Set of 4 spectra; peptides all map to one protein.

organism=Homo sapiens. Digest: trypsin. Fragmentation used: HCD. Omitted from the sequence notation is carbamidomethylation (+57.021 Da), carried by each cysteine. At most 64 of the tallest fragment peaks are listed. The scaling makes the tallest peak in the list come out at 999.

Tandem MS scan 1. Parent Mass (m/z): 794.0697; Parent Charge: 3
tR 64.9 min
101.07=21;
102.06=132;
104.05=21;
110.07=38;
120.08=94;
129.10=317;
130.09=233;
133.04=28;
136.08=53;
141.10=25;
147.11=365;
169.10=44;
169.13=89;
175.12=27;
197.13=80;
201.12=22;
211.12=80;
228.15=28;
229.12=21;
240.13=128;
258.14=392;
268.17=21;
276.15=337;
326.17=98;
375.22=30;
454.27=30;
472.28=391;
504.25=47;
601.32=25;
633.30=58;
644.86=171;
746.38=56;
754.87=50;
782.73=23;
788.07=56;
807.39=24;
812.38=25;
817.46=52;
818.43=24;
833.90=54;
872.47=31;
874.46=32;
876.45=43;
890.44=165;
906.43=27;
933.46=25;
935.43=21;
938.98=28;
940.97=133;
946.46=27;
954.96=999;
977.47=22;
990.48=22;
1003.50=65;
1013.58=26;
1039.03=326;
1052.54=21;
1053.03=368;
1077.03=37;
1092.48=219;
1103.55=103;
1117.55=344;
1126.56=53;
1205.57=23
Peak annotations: Imm-E 102.06, Imm-F 120.08, y1-H2O 129.10, y1-NH3 130.09, Imm-C(cam) 133.04, y1 147.11, int PV-CO 169.13, int PV 197.13, int DL-CO 201.12, b2-NH3 211.12, b2 228.15, int DL 229.12, y2-H2O 258.14, y2 276.15, int EPV 326.17, y4-H2O 454.27, y4 472.28, b4 504.25, b5 633.30, y11²⁺ 644.86, b6 746.38, b12²⁺ 754.87, prec-H2O³⁺ 788.07, b14²⁺ 833.90, y8 872.47, y15²⁺ 874.46, b15²⁺ 890.44, y16²⁺ 938.98, b16-NH3²⁺ 946.46, b16²⁺ 954.96, b17²⁺ 1003.50, b18²⁺ 1053.03, y18²⁺ 1077.03, b9 1092.48, b19²⁺ 1117.55, b10 1205.57
Peptide matches:
1. ARFEELCADLFRGTLEPVEK (confident, 99%)

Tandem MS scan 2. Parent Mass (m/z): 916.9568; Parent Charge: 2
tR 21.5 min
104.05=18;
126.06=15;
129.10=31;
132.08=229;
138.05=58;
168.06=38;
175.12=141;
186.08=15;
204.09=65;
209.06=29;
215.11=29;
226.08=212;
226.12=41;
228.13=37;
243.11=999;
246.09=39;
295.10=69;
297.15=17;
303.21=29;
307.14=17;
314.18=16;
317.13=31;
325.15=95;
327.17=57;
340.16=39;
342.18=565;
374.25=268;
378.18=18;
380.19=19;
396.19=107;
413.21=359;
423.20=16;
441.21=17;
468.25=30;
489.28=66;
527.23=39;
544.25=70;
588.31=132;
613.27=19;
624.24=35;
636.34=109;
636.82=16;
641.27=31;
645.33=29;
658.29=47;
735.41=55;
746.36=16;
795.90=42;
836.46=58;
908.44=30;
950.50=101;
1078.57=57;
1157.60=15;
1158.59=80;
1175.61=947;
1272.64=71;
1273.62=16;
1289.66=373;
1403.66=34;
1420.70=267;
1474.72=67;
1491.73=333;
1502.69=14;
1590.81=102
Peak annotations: Imm-M 104.05, y1 175.12, a2 215.11, b2-NH3 226.08, int PQ 226.12, int QV 228.13, b2 243.11, int MN 246.09, y2 303.21, a3 314.18, int AMN 317.13, b3-NH3 325.15, int NPQ 340.16, b3 342.18, y3 374.25, b4-NH3 396.19, b4 413.21, int PQNT 441.21, y4 489.28, b5-NH3 527.23, b5 544.25, y10²⁺ 588.31, y5 636.34, y11-NH3²⁺ 636.82, b6-NH3 641.27, y11²⁺ 645.33, b6 658.29, y6 735.41, y14²⁺ 795.90, y7 836.46, prec-NH3²⁺ 908.44, y8 950.50, y9 1078.57, y10-H2O 1157.60, y10-NH3 1158.59, y10 1175.61, y11-NH3 1272.64, y11 1289.66, y12 1420.70, y13-NH3 1474.72, y13 1491.73, y14 1590.81
Peptide matches:
1. NQVAMNPQNTVFDAKR (confident, 99%)

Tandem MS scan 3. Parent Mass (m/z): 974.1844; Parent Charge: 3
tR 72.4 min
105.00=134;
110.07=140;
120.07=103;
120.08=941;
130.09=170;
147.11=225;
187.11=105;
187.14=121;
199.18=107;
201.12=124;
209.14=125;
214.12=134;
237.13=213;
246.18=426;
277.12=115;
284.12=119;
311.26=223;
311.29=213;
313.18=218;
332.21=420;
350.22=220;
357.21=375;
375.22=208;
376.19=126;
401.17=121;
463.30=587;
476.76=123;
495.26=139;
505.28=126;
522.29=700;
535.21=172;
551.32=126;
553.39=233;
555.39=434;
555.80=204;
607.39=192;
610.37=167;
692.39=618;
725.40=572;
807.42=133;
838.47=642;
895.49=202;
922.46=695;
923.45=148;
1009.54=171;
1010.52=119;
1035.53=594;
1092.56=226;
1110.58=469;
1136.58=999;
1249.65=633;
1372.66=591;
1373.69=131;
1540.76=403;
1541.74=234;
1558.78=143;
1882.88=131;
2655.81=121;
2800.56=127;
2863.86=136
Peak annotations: Imm-H 110.07, Imm-F 120.08, y1-NH3 130.09, y1 147.11, int SI 201.12, a2 209.14, b2 237.13, y2 246.18, int FE 277.12, b3-H2O 332.21, b3 350.22, y3-H2O 357.21, y3 375.22, int IFD 376.19, int IDDG 401.17, b4 463.30, b9²⁺ 476.76, b10²⁺ 505.28, y4 522.29, b11²⁺ 555.80, b5 610.37, y6 692.39, b6 725.40, y7 807.42, b7 838.47, b8 895.49, y8 922.46, b10 1009.54, y9 1035.53, b11 1110.58, y10 1136.58, y11 1249.65, b15-H2O 1540.76, b15 1558.78
Peptide matches:
1. HVLIFDLGGGTFDVSILTIDDGIFEVK (confident, 99%)

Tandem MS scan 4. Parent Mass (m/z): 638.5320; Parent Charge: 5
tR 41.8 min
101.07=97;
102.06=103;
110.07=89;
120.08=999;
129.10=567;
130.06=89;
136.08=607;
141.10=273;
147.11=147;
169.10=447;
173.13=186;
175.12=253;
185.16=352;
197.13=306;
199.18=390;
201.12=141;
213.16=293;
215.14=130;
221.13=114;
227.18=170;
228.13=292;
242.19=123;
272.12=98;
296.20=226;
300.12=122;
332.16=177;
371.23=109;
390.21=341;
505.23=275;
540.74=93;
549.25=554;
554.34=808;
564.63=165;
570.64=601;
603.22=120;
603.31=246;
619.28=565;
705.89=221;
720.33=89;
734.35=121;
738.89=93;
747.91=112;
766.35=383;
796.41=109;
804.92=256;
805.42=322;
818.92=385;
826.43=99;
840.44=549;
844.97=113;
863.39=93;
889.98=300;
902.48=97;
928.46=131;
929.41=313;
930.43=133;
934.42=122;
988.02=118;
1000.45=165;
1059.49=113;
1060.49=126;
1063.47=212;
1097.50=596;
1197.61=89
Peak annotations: Imm-Q 101.07, Imm-E 102.06, Imm-H 110.07, Imm-F 120.08, Imm-Y 136.08, int PA-CO 141.10, int PA 169.10, int VT-CO 173.13, y1 175.12, int VI-CO 185.16, int PV 197.13, int VT 201.12, int VI 213.16, int IT 215.14, b2 242.19, int AEA 272.12, int PAY 332.16, b3 371.23, y3 390.21, y4 505.23, y9-NH3²⁺ 540.74, y9²⁺ 549.25, y5 619.28, b14-H2O²⁺ 738.89, b14²⁺ 747.91, y6 766.35, b15-NH3²⁺ 796.41, b15²⁺ 804.92, b15²⁺ isotope 805.42, b16²⁺ 840.44, b17²⁺ 889.98, y7 929.41, b19-H2O²⁺ 988.02, y8 1000.45, y9 1097.50, b11 1197.61
Peptide matches:
1. LKETAEAFLGHPVTNAVITVPAYFNDSQR (confident, 99%)

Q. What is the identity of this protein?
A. Heat shock 70 kDa protein 1-like (HSPA1L, P34931).

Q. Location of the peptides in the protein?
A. NQVAMNPQNTVFDAKR (59-74), LKETAEAFLGHPVTNAVITVPAYFNDSQR (129-157), HVLIFDLGGGTFDVSILTIDDGIFEVK (196-222), ARFEELCADLFRGTLEPVEK (302-321).

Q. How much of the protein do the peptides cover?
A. 92 out of 641 residues (14%).